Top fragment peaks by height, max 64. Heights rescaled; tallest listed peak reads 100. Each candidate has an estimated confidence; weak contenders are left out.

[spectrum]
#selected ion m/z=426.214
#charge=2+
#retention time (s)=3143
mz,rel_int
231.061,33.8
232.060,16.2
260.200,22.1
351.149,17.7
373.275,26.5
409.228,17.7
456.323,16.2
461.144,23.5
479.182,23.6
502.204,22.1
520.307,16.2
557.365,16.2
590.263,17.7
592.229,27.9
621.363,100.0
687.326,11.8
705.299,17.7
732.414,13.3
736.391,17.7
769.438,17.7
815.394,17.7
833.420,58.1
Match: DDTM[Oxidation]ILK (0.50) or DDTM[Oxidation]LLK (0.50)
Ions assigned (first sequence):
y5 621.363
b2 231.061
b5 592.229
y3 373.275
y2 260.200
b6 705.299
y6 736.391
y4 520.307
y5-CH4SO 557.365

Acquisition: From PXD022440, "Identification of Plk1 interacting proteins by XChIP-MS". Sample: Xenopus laevis. The sample: material: chromatin immunoprecipitate from sperm nuclei replicated in egg extract; extract: formaldehyde cross-linked chromatin immunoprecipitation, in-gel tryptic digest. enzyme=trypsin. Which instrument? TripleTOF 4600.